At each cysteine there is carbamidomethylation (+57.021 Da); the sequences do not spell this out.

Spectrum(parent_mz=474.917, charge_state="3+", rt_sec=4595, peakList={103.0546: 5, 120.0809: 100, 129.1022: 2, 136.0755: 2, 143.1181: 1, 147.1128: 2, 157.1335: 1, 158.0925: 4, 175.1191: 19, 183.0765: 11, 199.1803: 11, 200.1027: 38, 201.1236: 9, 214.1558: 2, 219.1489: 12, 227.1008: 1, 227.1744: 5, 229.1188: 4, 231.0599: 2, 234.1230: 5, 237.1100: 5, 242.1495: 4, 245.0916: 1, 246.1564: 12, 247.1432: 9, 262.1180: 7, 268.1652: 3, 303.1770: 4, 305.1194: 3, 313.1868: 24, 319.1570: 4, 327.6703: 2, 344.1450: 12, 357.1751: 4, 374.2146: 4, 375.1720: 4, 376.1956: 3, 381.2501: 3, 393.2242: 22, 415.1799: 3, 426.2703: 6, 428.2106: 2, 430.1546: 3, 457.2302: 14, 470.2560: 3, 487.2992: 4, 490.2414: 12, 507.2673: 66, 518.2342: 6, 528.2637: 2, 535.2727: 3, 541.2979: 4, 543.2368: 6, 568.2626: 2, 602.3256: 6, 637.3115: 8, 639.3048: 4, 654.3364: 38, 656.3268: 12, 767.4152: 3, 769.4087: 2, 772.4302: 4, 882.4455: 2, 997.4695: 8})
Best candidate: AQIIDDLFNFAR (secure)
Mods: none; Observed mass: 1421.729 Da
Marked peaks: {"imm. F": 120.08, "y_4": 507.27, "b_2": 200.10, "y_5": 654.34, "b_3": 313.19, "y_3": 393.22, "y_1": 175.12, "internal-IIDD": 457.23, "y_4-NH3": 490.24, "internal-IDD": 344.15, "b_6": 656.33, "y_2": 246.16, "internal-II-CO": 199.18, "b_2-NH3": 183.08, "internal-ID-CO": 201.12, "y_8": 997.47, "y_5-NH3": 637.31, "internal-FN": 262.12, "b_4": 426.27, "internal-FN-CO": 234.12, "internal-II": 227.17, "y_1-NH3": 158.09, "internal-ID": 229.12, "y_5-NH3++": 319.16, "internal-QI": 242.15, "b_5": 541.30, "y_6": 767.42, "y_3-NH3": 376.20, "y_7": 882.45, "internal-QI-CO": 214.16, "b_7": 769.41, "internal-DD": 231.06, "y_5++": 327.67}

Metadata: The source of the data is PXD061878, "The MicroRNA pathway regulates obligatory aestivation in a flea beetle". Organism of origin: Psylliodes chrysocephalus. Sample conditions: material: whole body, adult females (pool of 4). Protein digestion was performed with trypsin. How were the spectra acquired? On Q Exactive, using HCD.